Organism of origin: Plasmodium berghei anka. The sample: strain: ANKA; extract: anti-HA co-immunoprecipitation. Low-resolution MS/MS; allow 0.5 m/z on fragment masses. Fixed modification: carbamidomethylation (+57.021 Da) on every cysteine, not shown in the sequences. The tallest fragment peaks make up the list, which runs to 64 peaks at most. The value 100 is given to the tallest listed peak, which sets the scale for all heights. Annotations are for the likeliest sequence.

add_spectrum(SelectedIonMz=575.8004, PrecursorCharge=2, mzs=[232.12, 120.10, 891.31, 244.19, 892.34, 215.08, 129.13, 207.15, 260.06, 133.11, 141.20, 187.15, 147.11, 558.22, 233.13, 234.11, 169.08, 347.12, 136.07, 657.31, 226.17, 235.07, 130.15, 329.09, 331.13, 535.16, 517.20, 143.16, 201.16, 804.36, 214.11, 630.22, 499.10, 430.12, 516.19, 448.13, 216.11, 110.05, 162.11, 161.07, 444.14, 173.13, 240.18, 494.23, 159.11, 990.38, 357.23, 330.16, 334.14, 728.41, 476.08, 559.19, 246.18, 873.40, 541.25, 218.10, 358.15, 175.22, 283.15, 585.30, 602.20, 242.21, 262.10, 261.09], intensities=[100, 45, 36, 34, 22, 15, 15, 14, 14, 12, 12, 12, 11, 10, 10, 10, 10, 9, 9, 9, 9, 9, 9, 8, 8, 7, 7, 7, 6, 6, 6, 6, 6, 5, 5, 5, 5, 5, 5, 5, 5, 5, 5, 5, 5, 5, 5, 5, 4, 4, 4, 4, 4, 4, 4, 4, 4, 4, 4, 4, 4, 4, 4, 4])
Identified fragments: y(1) 147.11, y(2) 244.19, y(3) 357.23, y(4) 444.14, y(5) 558.22, y(6) 657.31, y(7) 804.36, y(8) 891.31, b(2) 260.06, b(3) 347.12, b(4) 494.23, y(1)-H2O 129.13, y(2)-H2O 226.17, y(5)-NH3 541.25, y(8)-H2O 873.40, b(3)-H2O 329.09, b(4)-H2O 476.08, a(1) 133.11, a(2) 232.12, immonium F 120.10, y(5) 13C 559.19, y(8) 13C 892.34
Candidate sequences:
- CVSFVNSLPK (prob. 0.99)
Chemical formula: C51H83N13O15S; Precursor mass error: +0.9 ppm; Backbone bonds with an ion: 8 of 9; Neutral mass: 1149.586 Da; Order taken from the database: C1-V2